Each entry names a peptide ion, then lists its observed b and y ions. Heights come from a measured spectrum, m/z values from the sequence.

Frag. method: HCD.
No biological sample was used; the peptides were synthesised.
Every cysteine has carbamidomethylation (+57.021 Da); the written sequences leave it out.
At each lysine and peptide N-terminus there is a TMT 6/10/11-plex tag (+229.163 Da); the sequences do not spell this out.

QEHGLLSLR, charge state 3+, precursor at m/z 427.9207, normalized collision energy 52
| 175.119 | 58 | [y1];
| 288.203 | 6 | [y2];
| 301.205 | 5 | [y5^2];
| 312.669 | 20 | [b3^2];
| 341.180 | 9 | [b4^2];
| 358.229 | 100 | [b1];
| 375.235 | 11 | [y3];
| 487.271 | 67 | [b2];
| 488.319 | 5 | [y4];
| 601.403 | 3 | [y5];
| 624.330 | 2 | [b3];
| 658.425 | 6 | [y6];
| 681.352 | 2 | [b4]

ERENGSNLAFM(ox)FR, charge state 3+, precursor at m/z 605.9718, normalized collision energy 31
| 175.119 | 40 | [y1];
| 508.752 | 40 | [b7^2];
| 565.294 | 60 | [b8^2];
| 600.812 | 100 | [b9^2];
| 616.291 | 40 | [y4];
| 674.346 | 60 | [b10^2];
| 687.328 | 40 | [y5];
| 747.864 | 40 | [b11^2]

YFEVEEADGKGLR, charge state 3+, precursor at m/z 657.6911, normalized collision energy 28
| 175.119 | 5 | [y1];
| 380.256 | 100 | [y5^2];
| 393.234 | 5 | [b1];
| 473.288 | 15 | [y7^2];
| 537.809 | 15 | [y8^2];
| 651.864 | 5 | [y10^2];
| 669.345 | 5 | [b3];
| 1212.562 | 5 | [b8]

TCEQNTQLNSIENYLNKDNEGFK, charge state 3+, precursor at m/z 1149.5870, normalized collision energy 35
| 331.218 | 33 | [b1];
| 376.276 | 100 | [y1];
| 491.249 | 23 | [b2];
| 523.344 | 21 | [y2];
| 580.366 | 63 | [y3];
| 620.291 | 62 | [b3];
| 648.372 | 20 | [y7^2];
| 705.393 | 33 | [y8^2];
| 709.408 | 31 | [y4];
| 748.350 | 33 | [b4];
| 761.935 | 25 | [y9^2];
| 823.451 | 84 | [y5];
| 843.467 | 32 | [y10^2];
| 862.393 | 42 | [b5];
| 900.488 | 57 | [y11^2];
| 938.478 | 27 | [y6];
| 963.440 | 59 | [b6];
| 1021.552 | 30 | [y13^2];
| 1091.499 | 57 | [b7];
| 1122.089 | 23 | [y15^2];
| 1178.631 | 21 | [y16^2];
| 1204.583 | 56 | [b8];
| 1295.736 | 17 | [y7];
| 1312.655 | 42 | [b18^2];
| 1318.626 | 38 | [b9];
| 1405.658 | 23 | [b10];
| 1409.779 | 36 | [y8];
| 1522.863 | 35 | [y9]

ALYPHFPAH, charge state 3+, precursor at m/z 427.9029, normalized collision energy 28
| 156.077 | 64 | [y1];
| 227.114 | 8 | [y2];
| 236.121 | 1 | [y4^2];
| 301.207 | 10 | [b1];
| 304.651 | 6 | [y5^2];
| 324.167 | 31 | [y3];
| 353.177 | 9 | [y6^2];
| 406.237 | 37 | [b5^2];
| 414.291 | 49 | [b2];
| 471.235 | 26 | [y4];
| 479.771 | 13 | [b6^2];
| 528.297 | 5 | [b7^2];
| 563.816 | 9 | [b8^2];
| 577.355 | 100 | [b3];
| 608.294 | 8 | [y5];
| 674.407 | 7 | [b4];
| 705.347 | 6 | [y6];
| 811.466 | 7 | [b5]

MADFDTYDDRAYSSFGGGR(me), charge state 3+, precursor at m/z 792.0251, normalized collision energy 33
| 189.135 | 8 | [y1];
| 360.199 | 4 | [y4];
| 361.211 | 13 | [b1];
| 432.248 | 7 | [b2];
| 507.267 | 5 | [y5];
| 536.270 | 43 | [y10^2];
| 547.275 | 30 | [b3];
| 593.784 | 100 | [y11^2];
| 594.299 | 5 | [y6];
| 651.297 | 2 | [y12^2];
| 681.331 | 9 | [y7];
| 694.343 | 6 | [b4];
| 730.322 | 2 | [b10^2];
| 783.353 | 37 | [y14^2];
| 809.370 | 34 | [b5];
| 840.866 | 2 | [y15^2];
| 844.395 | 10 | [y8];
| 890.888 | 2 | [b13^2];
| 910.418 | 7 | [b6];
| 914.400 | 11 | [y16^2];
| 915.432 | 12 | [y9];
| 934.404 | 3 | [b14^2];
| 971.914 | 2 | [y17^2];
| 1007.432 | 5 | [y18^2];
| 1007.938 | 14 | [b15^2];
| 1188.508 | 21 | [b8];
| 1303.535 | 7 | [b9]

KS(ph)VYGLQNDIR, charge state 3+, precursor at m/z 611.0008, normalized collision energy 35
| 175.119 | 17 | [y1];
| 288.203 | 100 | [y2];
| 294.218 | 8 | [b1^2];
| 377.717 | 8 | [b2^2];
| 427.251 | 2 | [b3^2];
| 508.783 | 2 | [b4^2];
| 537.293 | 4 | [b5^2];
| 587.428 | 2 | [b1];
| 593.836 | 3 | [b6^2];
| 645.331 | 2 | [y5];
| 657.865 | 2 | [b7^2];
| 772.400 | 10 | [b9^2];
| 815.437 | 6 | [y7];
| 978.500 | 8 | [y8];
| 1077.569 | 4 | [y9]

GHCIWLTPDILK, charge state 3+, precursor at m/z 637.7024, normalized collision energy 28
| 292.644 | 12 | [b3^2];
| 349.186 | 31 | [b4^2];
| 376.276 | 29 | [y1];
| 407.765 | 76 | [y5^2];
| 424.251 | 4 | [b2];
| 442.226 | 83 | [b5^2];
| 458.289 | 24 | [y6^2];
| 489.360 | 35 | [y2];
| 498.768 | 67 | [b6^2];
| 549.292 | 43 | [b7^2];
| 584.281 | 8 | [b3];
| 597.818 | 2 | [b8^2];
| 602.444 | 19 | [y3];
| 607.871 | 2 | [y8^2];
| 655.332 | 7 | [b9^2];
| 697.365 | 33 | [b4];
| 711.874 | 2 | [b10^2];
| 717.471 | 12 | [y4];
| 814.524 | 100 | [y5];
| 883.445 | 9 | [b5];
| 915.571 | 21 | [y6];
| 996.529 | 10 | [b6];
| 1028.655 | 5 | [y7];
| 1097.576 | 14 | [b7];
| 1214.735 | 2 | [y8]

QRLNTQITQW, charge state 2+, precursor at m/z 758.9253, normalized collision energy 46
| 205.097 | 34 | [y1];
| 358.229 | 69 | [b1];
| 421.756 | 31 | [b5^2];
| 485.785 | 100 | [b6^2];
| 514.330 | 34 | [b2];
| 542.327 | 10 | [b7^2];
| 592.851 | 5 | [b8^2];
| 627.414 | 18 | [b3];
| 741.457 | 23 | [b4];
| 842.505 | 68 | [b5];
| 970.563 | 52 | [b6]